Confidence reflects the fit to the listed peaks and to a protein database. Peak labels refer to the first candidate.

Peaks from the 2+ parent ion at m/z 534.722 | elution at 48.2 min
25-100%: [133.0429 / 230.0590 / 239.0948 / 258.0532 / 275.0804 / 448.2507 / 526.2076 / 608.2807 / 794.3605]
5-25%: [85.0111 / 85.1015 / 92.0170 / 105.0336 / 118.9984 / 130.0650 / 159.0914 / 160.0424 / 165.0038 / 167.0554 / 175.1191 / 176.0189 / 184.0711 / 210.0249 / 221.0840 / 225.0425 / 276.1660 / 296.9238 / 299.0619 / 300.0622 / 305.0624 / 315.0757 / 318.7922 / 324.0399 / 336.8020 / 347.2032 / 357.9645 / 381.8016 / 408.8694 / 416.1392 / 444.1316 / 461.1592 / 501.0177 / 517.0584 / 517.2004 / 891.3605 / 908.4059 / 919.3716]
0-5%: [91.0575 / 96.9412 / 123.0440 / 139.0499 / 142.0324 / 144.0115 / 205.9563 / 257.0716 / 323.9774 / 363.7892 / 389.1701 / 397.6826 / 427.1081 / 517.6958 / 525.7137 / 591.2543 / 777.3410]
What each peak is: 133.0429 = a1, 159.0914 = immonium W, 175.1191 = y1, 257.0716 = b2-H2O, 258.0532 = b2-NH3, 275.0804 = b2, 276.1660 = y2, 347.2032 = y3, 389.1701 = y6-NH3²⁺, 397.6826 = y6²⁺, 444.1316 = b3-NH3, 448.2507 = y4, 461.1592 = b3, 525.7137 = precursor-H2O²⁺, 526.2076 = precursor-NH3²⁺, 591.2543 = y5-NH3, 608.2807 = y5, 777.3410 = y6-NH3, 794.3605 = y6, 908.4059 = y7
Best match: C[Carbamidomethyl]NWC[Carbamidomethyl]TATR
Probability: 99%
Modifications: carbamidomethylation on C1 and carbamidomethylation on C4 | Explained intensity: 55% | Bond coverage: 7 of 7 | Order not fixed by the main ion series: none

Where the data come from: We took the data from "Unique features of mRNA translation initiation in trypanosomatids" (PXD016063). Species in the dataset: Leishmania tarentolae and Trypanosoma cruzi strain CL Brener. The study determines the cryo-EM structure of the 43S pre-initiation complex from Trypanosoma cruzi and compares features with mammals. Mass spectrometry identified the protein composition of purified initiation complexes, including a kinetoplastid-specific DDX60-like helicase. The sample was digested using trypsin. Instrument: Q Exactive.